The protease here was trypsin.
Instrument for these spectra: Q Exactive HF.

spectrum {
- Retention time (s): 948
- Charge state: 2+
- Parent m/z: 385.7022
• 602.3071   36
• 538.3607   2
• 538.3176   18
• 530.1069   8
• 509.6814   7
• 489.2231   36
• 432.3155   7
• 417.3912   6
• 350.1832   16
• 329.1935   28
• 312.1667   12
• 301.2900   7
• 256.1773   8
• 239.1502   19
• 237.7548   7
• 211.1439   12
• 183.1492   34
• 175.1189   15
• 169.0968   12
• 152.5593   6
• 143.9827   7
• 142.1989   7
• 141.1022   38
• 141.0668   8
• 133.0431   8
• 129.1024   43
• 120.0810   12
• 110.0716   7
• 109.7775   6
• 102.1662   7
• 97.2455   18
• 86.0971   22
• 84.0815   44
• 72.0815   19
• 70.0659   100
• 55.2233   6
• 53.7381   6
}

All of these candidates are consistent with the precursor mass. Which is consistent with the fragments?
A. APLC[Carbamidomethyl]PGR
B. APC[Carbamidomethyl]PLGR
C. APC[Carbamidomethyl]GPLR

Answer: A
The b and y ions that match come to 6 for A, 4 for B and 4 for C.

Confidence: confident, 99%
Annotation: 175.1189 (y1); 329.1935 (y3); 489.2231 (y4); 602.3071 (y5); 350.1832 (y6^2); 169.0968 (b2); 312.1667 (y3-NH3); 141.1022 (a2); 183.1492 (int. PL-CO); 211.1439 (int. PL); 70.0659 (immonium P); 86.0971 (immonium L/I); 133.0431 (immonium C(cam))